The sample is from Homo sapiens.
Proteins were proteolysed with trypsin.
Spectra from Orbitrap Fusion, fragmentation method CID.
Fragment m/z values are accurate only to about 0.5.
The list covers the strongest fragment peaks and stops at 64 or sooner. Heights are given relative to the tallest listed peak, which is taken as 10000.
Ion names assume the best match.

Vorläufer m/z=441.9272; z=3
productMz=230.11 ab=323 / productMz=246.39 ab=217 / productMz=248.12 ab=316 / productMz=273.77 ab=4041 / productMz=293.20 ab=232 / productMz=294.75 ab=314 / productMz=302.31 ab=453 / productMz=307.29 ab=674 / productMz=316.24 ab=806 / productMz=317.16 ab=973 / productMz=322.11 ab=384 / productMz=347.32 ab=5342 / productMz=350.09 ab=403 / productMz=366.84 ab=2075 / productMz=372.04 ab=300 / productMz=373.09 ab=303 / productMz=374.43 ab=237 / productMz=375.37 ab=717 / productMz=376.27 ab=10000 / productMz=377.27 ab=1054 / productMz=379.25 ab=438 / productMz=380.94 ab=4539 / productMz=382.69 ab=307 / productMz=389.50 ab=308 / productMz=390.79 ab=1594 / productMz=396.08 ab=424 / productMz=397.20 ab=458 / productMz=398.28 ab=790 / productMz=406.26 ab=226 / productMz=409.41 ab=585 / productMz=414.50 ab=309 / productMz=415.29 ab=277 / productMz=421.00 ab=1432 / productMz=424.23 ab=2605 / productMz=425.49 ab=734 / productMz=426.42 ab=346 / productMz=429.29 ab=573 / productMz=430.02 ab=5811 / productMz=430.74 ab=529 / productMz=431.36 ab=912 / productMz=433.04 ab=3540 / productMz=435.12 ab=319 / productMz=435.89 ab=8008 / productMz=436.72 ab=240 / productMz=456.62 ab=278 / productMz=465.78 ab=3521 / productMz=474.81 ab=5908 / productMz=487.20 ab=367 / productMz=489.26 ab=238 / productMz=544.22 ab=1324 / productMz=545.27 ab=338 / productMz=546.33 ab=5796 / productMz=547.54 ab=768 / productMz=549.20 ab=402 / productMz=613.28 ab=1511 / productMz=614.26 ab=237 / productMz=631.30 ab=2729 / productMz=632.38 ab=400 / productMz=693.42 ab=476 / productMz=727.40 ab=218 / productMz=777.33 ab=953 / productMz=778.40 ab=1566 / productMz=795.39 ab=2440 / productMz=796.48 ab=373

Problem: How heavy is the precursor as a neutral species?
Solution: That works out to 1322.760 Da: (m/z − 1.00728) × 3.

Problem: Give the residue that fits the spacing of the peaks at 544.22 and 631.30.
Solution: A residue mass of 87.03, that of serine (S), matches the observed gap of 87.08.

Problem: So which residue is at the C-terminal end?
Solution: Lysine, i.e. K.

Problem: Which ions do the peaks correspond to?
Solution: 376.27 y1, 435.89 p-H2O+++, 474.81 b6++, 546.33 y2, 347.32 y3++, 380.94 b5-H2O++, 273.77 y2++, 465.78 b6-H2O++, 631.30 b4, 390.79 y4++, 778.40 b5, 613.28 b4-H2O, 544.22 b3, 377.27 y1 M+1, 316.24 b4++, 693.42 y3, 397.20 b2-H2O, 632.38 b4 M+1, 545.27 b3 M+1

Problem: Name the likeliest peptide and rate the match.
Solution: [TMT6plex]-GQESFK[Acetyl]K[TMT6plex]
Probability correct: 98%